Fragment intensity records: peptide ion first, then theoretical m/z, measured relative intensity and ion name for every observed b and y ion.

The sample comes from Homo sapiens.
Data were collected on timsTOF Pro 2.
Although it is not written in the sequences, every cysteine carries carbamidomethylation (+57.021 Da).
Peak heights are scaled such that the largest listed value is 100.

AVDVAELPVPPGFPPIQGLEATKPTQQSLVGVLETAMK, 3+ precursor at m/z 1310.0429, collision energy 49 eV
286.140 92 b3
456.245 99 b5
585.288 82 b6
698.372 66 b7
795.425 100 b8
848.455 22 y8
894.493 85 b9
991.546 36 b10
1389.741 40 b14
1392.254 87 y26^2+
1517.818 82 y29^2+
1601.857 11 y15
1615.878 72 y31^2+

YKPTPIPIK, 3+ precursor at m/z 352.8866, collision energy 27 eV
260.197 77 y2
292.166 51 b2
357.250 100 y3
389.218 38 b3
399.231 5 b7^2+
490.266 67 b4
567.386 40 y5
587.319 31 b5

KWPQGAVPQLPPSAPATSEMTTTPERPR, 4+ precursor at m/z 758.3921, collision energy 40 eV
334.679 19 b6^2+
428.273 42 y3
432.740 48 b8^2+
496.769 39 b9^2+
544.779 32 y9^2+
553.311 40 b10^2+
597.314 33 b5
601.838 49 b11^2+
654.368 71 y5
668.352 30 b6
703.341 10 y12^2+
767.420 90 b7
787.386 47 y14^2+
813.444 40 b16^2+
822.904 42 y15^2+
856.464 37 y7
866.420 31 y16^2+
914.947 66 y17^2+
963.473 100 y18^2+
992.531 36 b9
1020.015 46 y19^2+
1037.525 27 b20^2+
1088.552 36 y9
1105.615 40 b10
1202.668 41 b11
1217.623 22 y23^2+
1237.623 4 b24^2+
1304.626 20 y11

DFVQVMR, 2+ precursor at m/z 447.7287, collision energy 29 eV
263.103 68 b2
362.171 65 b3
405.228 56 y3
533.286 100 y4
632.355 70 y5
779.423 41 y6

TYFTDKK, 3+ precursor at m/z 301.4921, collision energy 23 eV
275.208 53 y2
390.235 64 y3
412.187 50 b3
491.282 100 y4
638.351 67 y5

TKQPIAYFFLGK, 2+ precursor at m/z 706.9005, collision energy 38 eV
230.150 50 b2
317.218 21 y3
358.208 100 b3
464.287 53 y4
611.355 19 y5
639.382 24 b6
774.419 22 y6
802.446 31 b7
845.456 62 y7
958.540 26 y8
1055.592 72 y9
1183.651 22 y10

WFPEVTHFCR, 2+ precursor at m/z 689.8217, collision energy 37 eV
482.218 50 y3
619.277 49 y4
720.325 70 y5
819.393 83 y6
948.436 57 y7
1045.488 100 y8
1192.557 57 y9

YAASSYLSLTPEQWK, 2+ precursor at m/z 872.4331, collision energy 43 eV
235.108 18 b2
306.145 14 b3
333.192 7 y2
393.177 12 b4
461.251 12 y3
480.209 13 b5
590.293 8 y4
643.272 6 b6
687.346 100 y5
756.356 10 b7
788.394 39 y6
843.388 6 b8
901.478 19 y7
956.472 24 b9
988.510 43 y8
1057.520 9 b10
1101.594 10 y9
1264.657 18 y10
1283.615 7 b12
1351.689 9 y11
1438.721 9 y12
1597.753 11 b14

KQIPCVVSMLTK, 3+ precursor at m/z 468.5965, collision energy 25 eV
467.298 41 b4
492.285 100 y4
579.317 34 y5
627.328 23 b5
678.385 14 y6
726.397 60 b6
912.497 36 b8

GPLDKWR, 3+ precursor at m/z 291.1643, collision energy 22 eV
302.664 59 y4^2+
359.206 50 y5^2+
361.198 84 y2
489.293 73 y3
604.320 100 y4
717.404 54 y5

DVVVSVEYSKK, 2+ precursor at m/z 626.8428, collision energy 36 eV
314.171 100 b3
753.414 70 y6
840.446 61 y7
939.515 37 y8
1038.583 66 y9

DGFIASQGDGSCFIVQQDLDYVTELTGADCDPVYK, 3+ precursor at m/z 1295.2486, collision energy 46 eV
320.124 56 b3
409.245 84 y3
506.297 30 y4
621.324 40 y5
891.384 81 b9
967.419 100 y8
1024.440 49 y9
1125.488 22 y10
1195.468 90 b12
1367.615 62 y12
1554.689 34 b15
1567.731 76 y14